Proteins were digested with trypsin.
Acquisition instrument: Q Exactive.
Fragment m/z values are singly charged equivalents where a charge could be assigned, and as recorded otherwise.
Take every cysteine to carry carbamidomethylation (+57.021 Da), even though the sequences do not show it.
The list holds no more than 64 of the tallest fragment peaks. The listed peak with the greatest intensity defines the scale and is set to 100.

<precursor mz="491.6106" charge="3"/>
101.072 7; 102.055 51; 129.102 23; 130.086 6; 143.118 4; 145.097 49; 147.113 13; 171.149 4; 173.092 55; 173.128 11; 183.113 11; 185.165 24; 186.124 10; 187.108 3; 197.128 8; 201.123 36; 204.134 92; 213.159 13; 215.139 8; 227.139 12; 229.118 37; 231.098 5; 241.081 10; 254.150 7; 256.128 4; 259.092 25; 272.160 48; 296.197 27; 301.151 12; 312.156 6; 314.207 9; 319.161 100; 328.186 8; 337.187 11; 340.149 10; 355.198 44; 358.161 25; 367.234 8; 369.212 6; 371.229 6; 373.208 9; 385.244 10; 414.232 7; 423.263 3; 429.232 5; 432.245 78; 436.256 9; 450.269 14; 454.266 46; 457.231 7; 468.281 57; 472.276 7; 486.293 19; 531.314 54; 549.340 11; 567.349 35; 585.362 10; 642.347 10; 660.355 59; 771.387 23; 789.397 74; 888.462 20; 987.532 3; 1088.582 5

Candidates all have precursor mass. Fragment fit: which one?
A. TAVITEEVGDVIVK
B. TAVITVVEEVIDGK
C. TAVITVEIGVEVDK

B - TAVITVVEEVIDGK. Tally of matched b and y ions: 7 for A, 15 for B and 9 for C.

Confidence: very strong
Peak identities:
mz,ion
147.113,y1
204.134,y2
319.161,y3
432.245,y4
531.314,y5
660.355,y6
789.397,y7
888.462,y8
987.532,y9
1088.582,y10
173.092,b2
272.160,b3
385.244,b4
486.293,b5
585.362,b6
129.102,y1-H2O
130.086,y1-NH3
186.124,y2-H2O
187.108,y2-NH3
301.151,y3-H2O
414.232,y4-H2O
642.347,y6-H2O
771.387,y7-H2O
254.150,b3-H2O
367.234,b4-H2O
468.281,b5-H2O
567.349,b6-H2O
145.097,a2
173.128,TV-CO internal
183.113,TV-H2O internal
185.165,VI-CO internal
197.128,IT-H2O internal
201.123,TV internal
213.159,VI internal
215.139,IT internal
229.118,VE internal
231.098,EE-CO internal
241.081,EE-H2O internal
259.092,EE internal
296.197,VIT-H2O internal
314.207,VIT internal
328.186,VVE internal
340.149,VEE-H2O internal
358.161,VEE internal
429.232,TVVE internal
457.231,VVEE internal
102.055,Imm-E